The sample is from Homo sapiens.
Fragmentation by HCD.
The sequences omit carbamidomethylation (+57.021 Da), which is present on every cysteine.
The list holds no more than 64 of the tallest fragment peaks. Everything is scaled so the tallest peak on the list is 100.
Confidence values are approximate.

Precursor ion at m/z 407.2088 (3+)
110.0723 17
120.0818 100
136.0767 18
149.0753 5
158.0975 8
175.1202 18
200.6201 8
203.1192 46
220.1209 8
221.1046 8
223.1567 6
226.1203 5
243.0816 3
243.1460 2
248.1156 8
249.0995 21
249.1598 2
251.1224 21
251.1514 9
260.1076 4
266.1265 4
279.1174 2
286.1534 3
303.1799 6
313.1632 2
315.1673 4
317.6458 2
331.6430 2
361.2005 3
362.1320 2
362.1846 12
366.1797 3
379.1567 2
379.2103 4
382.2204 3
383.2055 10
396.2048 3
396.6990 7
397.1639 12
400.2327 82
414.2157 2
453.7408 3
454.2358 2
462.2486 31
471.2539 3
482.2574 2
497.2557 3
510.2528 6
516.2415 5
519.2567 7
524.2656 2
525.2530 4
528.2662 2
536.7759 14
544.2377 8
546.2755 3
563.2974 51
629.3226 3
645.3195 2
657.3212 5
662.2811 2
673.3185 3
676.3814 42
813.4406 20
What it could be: {"FMQHLYPQR": "99%"}
Calculated monoisotopic mass: 1218.5968 Da | Mass error: +6.4 ppm | Share of listed intensity explained: 68% | Protein match: tRNA wybutosine-synthesizing protein 5 (TYW5, A2RUC4) | Location: 19-27 | Organism: Homo sapiens
Identified fragments: H immonium 110.0723, F immonium 120.0818, Y immonium 136.0767, y1+ 175.1202, y3++ 200.6201, HL-CO internal 223.1567, PQ internal 226.1203, a2+ 251.1224, HL internal 251.1514, MQ internal 260.1076, QH internal 266.1265, b2+ 279.1174, y2-NH3+ 286.1534, y2+ 303.1799, QHL internal 379.2103, y3-H2O+ 382.2204, y3-NH3+ 383.2055, y3+ 400.2327, HLY internal 414.2157, y7++ 471.2539, MQHL internal 510.2528, a4+ 516.2415, y8-NH3++ 528.2662, y8++ 536.7759, b4+ 544.2377, y4-NH3+ 546.2755, y4+ 563.2974, a5+ 629.3226, b5+ 657.3212, y5+ 676.3814, y6+ 813.4406